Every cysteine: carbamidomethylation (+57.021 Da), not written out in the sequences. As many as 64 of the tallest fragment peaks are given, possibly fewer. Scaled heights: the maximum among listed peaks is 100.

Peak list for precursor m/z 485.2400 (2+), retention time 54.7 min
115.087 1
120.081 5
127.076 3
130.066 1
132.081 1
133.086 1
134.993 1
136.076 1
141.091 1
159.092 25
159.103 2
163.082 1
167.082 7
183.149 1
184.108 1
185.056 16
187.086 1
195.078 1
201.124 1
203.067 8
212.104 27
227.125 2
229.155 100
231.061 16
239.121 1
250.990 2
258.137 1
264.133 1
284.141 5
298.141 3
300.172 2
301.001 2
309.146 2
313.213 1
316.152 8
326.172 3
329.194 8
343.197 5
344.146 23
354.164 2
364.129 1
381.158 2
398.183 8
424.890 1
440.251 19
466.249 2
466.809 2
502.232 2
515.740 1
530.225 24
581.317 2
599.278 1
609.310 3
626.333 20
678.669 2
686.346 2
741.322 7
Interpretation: DDIWPNPL (medium); or DDLWPNPL (very low)
Assignments for the first candidate: 229.155 y2, 343.197 y3, 440.251 y4, 626.333 y5, 231.061 b2, 344.146 b3, 530.225 b4, 741.322 b6, 326.172 y3-NH3, 609.310 y5-NH3, 203.067 a2, 316.152 a3, 502.232 a4, 184.108 internal-PN-CO, 212.104 internal-PN, 284.141 internal-WP, 300.172 internal-IW, 398.183 internal-WPN, 159.092 imm(W)

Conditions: Biological source: Homo sapiens. Fragmentation = HCD.